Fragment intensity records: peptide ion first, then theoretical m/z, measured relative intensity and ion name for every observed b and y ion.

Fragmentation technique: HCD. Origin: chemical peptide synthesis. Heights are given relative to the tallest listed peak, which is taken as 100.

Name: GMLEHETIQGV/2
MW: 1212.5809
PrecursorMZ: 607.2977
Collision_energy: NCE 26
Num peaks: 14
118.086 28 y1
175.108 92 y2
303.166 35 y3
456.218 9 b8(2+)
520.247 11 b9(2+)
548.758 11 b10(2+)
568.255 9 b5
697.297 13 b6
798.345 60 b7
911.429 100 b8
912.442 31 y8
1025.526 9 y9
1039.488 99 b9
1096.509 22 b10

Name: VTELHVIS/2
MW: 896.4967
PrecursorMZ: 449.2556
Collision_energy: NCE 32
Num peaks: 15
106.050 11 y1
110.071 17 imm. H
201.123 26 b2
219.134 9 y2
290.658 9 b5(2+)
330.166 2 b3
340.192 5 b6(2+)
399.721 1 y7(2+)
443.250 3 b4
455.261 21 y4
568.345 11 y5
580.309 100 b5
679.377 23 b6
697.388 14 y6
798.436 26 y7

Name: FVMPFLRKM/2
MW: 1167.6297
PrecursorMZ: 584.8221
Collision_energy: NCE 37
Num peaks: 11
150.058 3 y1
247.144 34 b2
278.153 3 y2
396.233 24 y6(2+)
434.254 3 y3
461.754 3 y7(2+)
547.338 10 y4
694.407 20 y5
791.460 100 y6
922.500 38 y7
1021.569 4 y8

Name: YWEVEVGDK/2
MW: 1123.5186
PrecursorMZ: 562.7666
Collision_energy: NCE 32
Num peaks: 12
147.113 9 y1
262.140 8 y2
319.161 33 y3
350.150 32 b2
418.230 31 y4
479.193 8 b3
481.235 2 y8(2+)
547.272 22 y5
646.341 37 y6
707.304 1 b5
775.383 100 y7
961.463 27 y8

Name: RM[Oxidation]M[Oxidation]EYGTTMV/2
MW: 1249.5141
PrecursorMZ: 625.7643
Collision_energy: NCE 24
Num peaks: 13
118.086 5 y1
249.127 44 y2
350.174 10 y3
400.657 5 b6(2+)
451.179 7 b3
501.705 17 b8(2+)
567.225 8 b9(2+)
580.222 6 b4
743.285 15 b5
800.307 12 b6
901.354 29 b7
1002.402 100 b8
1133.442 22 b9

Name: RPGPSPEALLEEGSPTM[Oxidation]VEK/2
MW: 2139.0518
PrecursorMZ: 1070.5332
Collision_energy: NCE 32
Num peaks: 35
147.113 20 y1
254.161 59 b2
276.155 30 y2
375.224 30 y3
495.267 10 b5
509.788 8 b10(2+)
522.259 15 y4
574.309 11 b11(2+)
623.307 3 y5
638.830 11 b12(2+)
667.341 15 b13(2+)
710.857 19 b14(2+)
720.360 47 y6
721.363 37 b7
759.383 5 b15(2+)
792.400 15 b8
807.392 9 y7
809.907 13 b16(2+)
864.413 18 y8
883.425 7 b17(2+)
905.484 31 b9
932.959 7 b18(2+)
993.456 11 y9
997.480 8 b19(2+)
1018.568 36 b10
1122.498 7 y10
1147.611 39 b11
1276.653 39 b12
1333.675 21 b13
1348.667 5 y12
1420.707 100 b14
1618.807 12 b16
1645.799 3 y15
1765.843 8 b17
1886.905 7 y18